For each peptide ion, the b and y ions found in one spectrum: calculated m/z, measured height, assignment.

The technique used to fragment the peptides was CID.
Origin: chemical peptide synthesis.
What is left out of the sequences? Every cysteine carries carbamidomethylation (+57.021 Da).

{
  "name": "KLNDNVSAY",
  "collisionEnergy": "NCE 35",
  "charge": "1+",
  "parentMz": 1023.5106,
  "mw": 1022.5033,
  "peak_mz": [842.437, 684.367, 471.256, 771.400, 585.299, 895.416, 356.229, 553.262, 782.332, 439.219, 668.289, 340.150],
  "h": [100, 63, 44, 26, 7, 5, 4, 3, 2, 2, 1, 1],
  "ion": ["b8", "b6", "b4", "b7", "b5", "y8", "b3", "y5", "y7", "y4", "y6", "y3"]
}

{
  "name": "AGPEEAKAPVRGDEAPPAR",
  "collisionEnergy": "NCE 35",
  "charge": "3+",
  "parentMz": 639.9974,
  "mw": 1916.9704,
  "peak_mz": [618.328, 717.894, 682.376, 582.810, 782.416, 511.299, 683.336, 555.241, 704.347, 754.373, 895.463, 355.161, 440.262, 846.937, 872.437, 553.801, 739.865, 484.204, 812.390, 755.368, 582.312, 950.494, 226.119, 836.918, 343.209, 851.426, 534.283, 923.974, 788.392, 426.217, 342.172, 1106.595, 378.188, 256.153, 246.156, 640.341, 968.491, 1164.612, 1478.723, 377.690, 639.826, 1235.649, 1278.644, 1067.559],
  "h": [100, 78, 65, 52, 51, 23, 18, 16, 12, 12, 12, 11, 11, 10, 10, 9, 9, 8, 8, 4, 3, 2, 2, 2, 2, 2, 1, 1, 1, 1, 1, 1, 1, 1, 1, 1, 1, 1, 1, 1, 1, 1, 1, 1],
  "ion": ["y12++", "y14++", "y13++", "y11++", "y15++", "y5", "b7", "b6", "b14++", "b8", "y17++", "b4", "y4", "y16++", "b18++", "b11++", "b15++", "b5", "y8", "y7", "b12++", "b10", "b3", "b17++", "y3", "b9", "y10++", "y18++", "b16++", "b9++", "b7++", "b11", "y7++", "y5++", "y2", "y6", "y9", "y11", "b15", "b8++", "b13++", "y12", "b13", "y10"]
}

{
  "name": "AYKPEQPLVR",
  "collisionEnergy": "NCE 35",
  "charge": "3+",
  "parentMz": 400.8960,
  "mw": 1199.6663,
  "peak_mz": [484.324, 359.182, 483.790, 242.666, 235.108, 717.357, 565.322, 274.187, 589.298, 387.271, 419.743, 175.119, 464.250, 295.153, 407.708, 306.695, 363.203, 371.216, 612.383, 460.255, 838.478, 513.785, 182.105, 741.425],
  "h": [100, 47, 40, 32, 15, 12, 10, 6, 5, 5, 3, 3, 2, 1, 1, 1, 1, 1, 1, 1, 1, 1, 1, 1],
  "ion": ["y4", "b6++", "y8++", "y4++", "b2", "b6", "y9++", "y2", "b5", "y3", "y7++", "y1", "b8++", "b5++", "b7++", "y5++", "b3", "y6++", "y5", "b4", "y7", "b9++", "b3++", "y6"]
}

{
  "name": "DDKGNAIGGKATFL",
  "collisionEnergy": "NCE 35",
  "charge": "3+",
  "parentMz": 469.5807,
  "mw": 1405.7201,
  "peak_mz": [693.393, 638.320, 601.258, 357.674, 451.255, 347.200, 403.742, 564.786, 714.342, 636.372, 386.185, 279.170, 301.132, 806.477, 439.261, 588.840, 530.221, 579.350, 514.262, 380.218, 646.354, 414.696, 231.061, 524.793, 478.743, 771.363, 496.282, 318.689, 208.592, 828.385, 132.102, 180.082, 290.179, 1048.579, 877.514, 956.480, 1275.633, 1027.517],
  "h": [100, 78, 64, 58, 15, 14, 13, 10, 9, 8, 7, 4, 4, 3, 3, 3, 2, 2, 2, 1, 1, 1, 1, 1, 1, 1, 1, 1, 1, 1, 1, 1, 1, 1, 1, 1, 1, 1],
  "ion": ["y7", "b13++", "b6", "b7++", "y4", "y7++", "y8++", "b12++", "b7", "y6", "b8++", "y2", "b6++", "y8", "y9++", "y12++", "b5", "y5", "b11++", "y3", "y13++", "b9++", "b2", "y11++", "b10++", "b8", "y10++", "y6++", "b4++", "b9", "y1", "b3++", "y5++", "y11", "y9", "b10", "b13", "b11"]
}

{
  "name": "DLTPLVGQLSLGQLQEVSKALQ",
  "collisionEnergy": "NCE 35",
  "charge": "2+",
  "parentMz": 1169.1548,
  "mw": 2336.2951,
  "peak_mz": [1004.576, 1096.120, 1039.578, 1055.099, 1137.651, 1698.938, 1400.774, 1200.658, 1024.567, 1111.641, 937.535, 1313.742, 1015.578, 546.325, 1791.985, 1435.816, 1563.874, 1513.858, 774.436, 902.494, 1143.637, 639.371, 1004.060, 1692.917, 824.451, 1798.007, 1322.731, 645.393, 1194.673, 899.507, 1879.017, 821.462, 459.293, 540.303, 1641.917, 696.393, 757.433, 956.049, 657.375, 330.166, 331.198, 1911.091, 427.219],
  "h": [100, 91, 50, 35, 33, 33, 32, 26, 21, 21, 19, 16, 15, 15, 14, 13, 13, 11, 11, 10, 10, 9, 9, 8, 7, 6, 6, 6, 6, 5, 5, 4, 4, 3, 3, 2, 2, 2, 1, 1, 1, 1, 1],
  "ion": ["y19++", "b21++", "b20++", "y20++", "b11", "y16", "y13", "y11", "b10", "y21++", "b9", "y12", "y9", "y5", "b17", "b14", "b15", "y14", "y7", "y8", "y10", "b6", "b19++", "b16", "b8", "y17", "b13", "y6", "b12", "y17++", "b18", "y15++", "y4", "b5", "y15", "b7", "y14++", "y18++", "y12++", "b3", "y3", "y18", "b4"]
}

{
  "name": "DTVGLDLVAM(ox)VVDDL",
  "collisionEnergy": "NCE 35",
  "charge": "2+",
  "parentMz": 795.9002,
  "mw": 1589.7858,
  "peak_mz": [778.365, 1229.645, 813.435, 707.328, 1130.576, 884.472, 1031.508, 714.367, 877.434, 601.283, 990.518, 560.293, 362.156, 1105.545, 1344.672, 486.256, 1275.650, 1459.698, 461.224, 373.172, 247.129, 316.150, 1218.629, 1374.719],
  "h": [100, 32, 28, 21, 15, 14, 14, 12, 11, 11, 11, 11, 11, 11, 9, 8, 6, 5, 5, 3, 2, 2, 1, 1],
  "ion": ["y7", "b12", "b8", "y6", "b11", "b9", "b10", "b7", "y8", "b6", "y9", "y5", "y3", "y10", "b13", "b5", "y12", "b14", "y4", "b4", "y2", "b3", "y11", "y13"]
}

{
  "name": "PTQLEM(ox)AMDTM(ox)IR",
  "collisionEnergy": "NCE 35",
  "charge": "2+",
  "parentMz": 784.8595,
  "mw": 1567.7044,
  "peak_mz": [536.286, 1000.426, 651.313, 1129.469, 853.391, 1033.433, 1242.553, 569.293, 440.250, 685.809, 327.166, 918.406, 736.333, 716.328, 621.780, 1134.481, 427.199, 288.203, 565.238, 435.238, 1394.600, 1370.611, 1281.516, 391.680, 1471.659],
  "h": [100, 96, 94, 86, 84, 56, 54, 46, 43, 43, 37, 32, 22, 20, 17, 16, 15, 14, 13, 12, 11, 10, 6, 4, 3],
  "ion": ["y4", "y8", "y5", "y9", "y7", "b9", "y10", "b5", "b4", "y11++", "b3", "b8", "y12++", "b6", "y10++", "b10", "y7++", "y2", "y9++", "y3", "b12", "y11", "b11", "y6++", "y12"]
}

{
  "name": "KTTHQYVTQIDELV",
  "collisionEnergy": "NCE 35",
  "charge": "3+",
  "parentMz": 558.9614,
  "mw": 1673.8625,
  "peak_mz": [722.857, 723.367, 779.399, 600.822, 658.336, 544.280, 231.170, 475.240, 429.727, 360.213, 817.430, 588.324, 716.383, 773.891, 468.257, 480.251, 380.193, 672.843, 759.378, 596.315, 858.447, 230.150, 916.499, 234.632, 331.198, 959.495, 1087.553, 166.102, 1200.637, 1079.562],
  "h": [100, 100, 98, 10, 5, 4, 3, 2, 2, 1, 1, 1, 1, 1, 1, 1, 1, 1, 1, 1, 1, 1, 1, 1, 1, 1, 1, 1, 1, 1],
  "ion": ["b12++", "y12++", "b13++", "b10++", "b11++", "b9++", "y2", "y4", "b7++", "y3", "y7", "y5", "y6", "y13++", "b4", "b8++", "b6++", "y11++", "b6", "b5", "b7", "b2", "y8", "b4++", "b3", "b8", "b9", "b3++", "b10", "y9"]
}

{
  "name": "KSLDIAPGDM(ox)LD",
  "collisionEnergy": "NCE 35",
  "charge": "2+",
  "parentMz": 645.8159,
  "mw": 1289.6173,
  "peak_mz": [663.265, 628.366, 734.303, 557.329, 579.297, 522.755, 1044.503, 897.468, 444.245, 847.387, 247.129, 725.419, 962.414, 782.441, 394.164, 509.191, 329.218, 1075.498, 1162.530, 449.237, 1157.587, 216.134, 391.724, 363.213, 314.687],
  "h": [100, 92, 46, 45, 20, 13, 9, 3, 3, 3, 3, 2, 2, 2, 2, 1, 1, 1, 1, 1, 1, 1, 1, 1, 1],
  "ion": ["y6", "b6", "y7", "b5", "b11++", "b10++", "b10", "b9", "b4", "y8", "y2", "b7", "y9", "b8", "y3", "y4", "b3", "y10", "y11", "b9++", "b11", "b2", "b8++", "b7++", "b6++"]
}

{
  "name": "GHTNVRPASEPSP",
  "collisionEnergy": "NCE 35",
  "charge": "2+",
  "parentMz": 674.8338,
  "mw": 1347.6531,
  "peak_mz": [617.302, 1049.512, 1154.580, 300.155, 684.320, 840.421, 1053.532, 573.786, 509.247, 939.489, 525.260, 920.470, 296.135, 195.088, 833.438, 516.230, 429.198, 646.323, 587.267, 410.178, 577.794, 203.103, 1233.597, 1146.565, 527.270, 762.401, 470.248, 417.222, 333.178, 420.714],
  "h": [100, 75, 39, 31, 25, 23, 23, 19, 15, 9, 9, 9, 9, 8, 8, 8, 6, 6, 4, 3, 3, 3, 2, 1, 1, 1, 1, 1, 1, 1],
  "ion": ["b12++", "b10", "y11", "y3", "y7", "y8", "y10", "b11++", "b5", "y9", "b10++", "b9", "b3", "b2", "b8", "y5", "y4", "y12++", "y6", "b4", "y11++", "y2", "b12", "b11", "y10++", "b7", "y9++", "b8++", "b6++", "y8++"]
}

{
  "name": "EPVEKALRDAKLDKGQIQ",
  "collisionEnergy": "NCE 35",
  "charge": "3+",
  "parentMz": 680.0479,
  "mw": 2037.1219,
  "peak_mz": [500.793, 801.446, 946.534, 792.465, 728.418, 619.349, 856.986, 573.336, 906.521, 688.362, 889.992, 929.541, 1000.579, 1038.558, 636.357, 923.531, 692.899, 260.160, 465.274, 733.404, 558.306, 445.241, 555.301, 797.452, 1115.605, 462.269, 825.962, 654.346, 767.430, 583.309, 1109.595, 675.891, 455.214, 388.219, 326.171, 955.047, 401.227, 227.103, 1350.774, 287.171, 1237.690, 1465.801, 1271.707],
  "h": [100, 42, 37, 36, 35, 31, 25, 19, 17, 17, 14, 14, 14, 12, 12, 11, 11, 9, 8, 7, 5, 5, 5, 4, 4, 4, 3, 3, 2, 1, 1, 1, 1, 1, 1, 1, 1, 1, 1, 1, 1, 1, 1],
  "ion": ["y9++", "y7", "b17++", "y14++", "y13++", "b11++", "y15++", "y5", "y16++", "y6", "b16++", "y8", "y9", "b9", "y11++", "b8", "y12++", "y2", "y8++", "b13++", "y10++", "y4", "b10++", "b14++", "y10", "b8++", "b15++", "b6", "b7", "b5", "b10", "b12++", "b4", "y3", "b3", "y17++", "y7++", "b2", "b12", "y5++", "b11", "b13", "y11"]
}

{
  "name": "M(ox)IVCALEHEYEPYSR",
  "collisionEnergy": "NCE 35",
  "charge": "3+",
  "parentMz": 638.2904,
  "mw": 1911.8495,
  "peak_mz": [826.872, 777.338, 522.267, 697.323, 360.195, 696.302, 261.127, 883.414, 550.249, 651.310, 814.373, 540.741, 661.804, 605.262, 591.263, 943.416, 833.390, 485.728, 704.347, 425.214, 520.226, 472.211, 262.151, 744.828, 1080.474, 1099.491, 326.158, 970.448, 1391.597, 1393.638, 407.690, 213.111, 1262.554, 869.876, 1322.601],
  "h": [100, 41, 16, 11, 8, 8, 7, 7, 6, 6, 5, 5, 5, 4, 2, 2, 2, 2, 1, 1, 1, 1, 1, 1, 1, 1, 1, 1, 1, 1, 1, 1, 1, 1, 1],
  "ion": ["y13++", "y12++", "y4", "y11++", "b3", "b11++", "b2", "y14++", "b9++", "y5", "y6", "y8++", "y10++", "y9++", "b5", "y7", "b7", "b8++", "b6", "y3", "b4", "y7++", "y2", "b12++", "y8", "b9", "y5++", "b8", "b11", "y11", "y6++", "y3++", "b10", "b14++", "y10"]
}

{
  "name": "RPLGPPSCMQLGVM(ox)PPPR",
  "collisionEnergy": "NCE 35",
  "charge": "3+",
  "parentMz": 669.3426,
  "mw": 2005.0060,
  "peak_mz": [651.312, 647.823, 882.487, 770.875, 769.403, 466.277, 613.313, 697.358, 867.928, 562.771, 712.381, 925.460, 916.454, 865.435, 694.828, 819.402, 521.319, 876.933, 820.391, 505.776, 369.224, 705.404, 996.475, 1124.534, 1141.586, 424.267, 272.172, 441.747, 261.163, 233.642, 433.221, 1010.545, 307.160, 1237.618, 385.205, 367.245, 353.206, 254.161, 1294.640, 1540.743, 1301.616],
  "h": [100, 57, 49, 38, 33, 30, 30, 22, 16, 15, 12, 11, 10, 10, 9, 9, 7, 6, 5, 5, 5, 5, 4, 4, 4, 4, 4, 3, 3, 3, 3, 3, 2, 2, 1, 1, 1, 1, 1, 1, 1],
  "ion": ["y11++", "b12++", "y8", "b14++", "y7", "y4", "y5", "b13++", "b16++", "b10++", "y6", "y17++", "b17++", "b8", "y12++", "b15++", "b5", "y16++", "y15++", "y9++", "y3", "b7", "b9", "b10", "y10", "b4", "y2", "y8++", "b5++", "y4++", "b8++", "y9", "y5++", "b11", "y7++", "b3", "b7++", "b2", "b12", "b14", "y11"]
}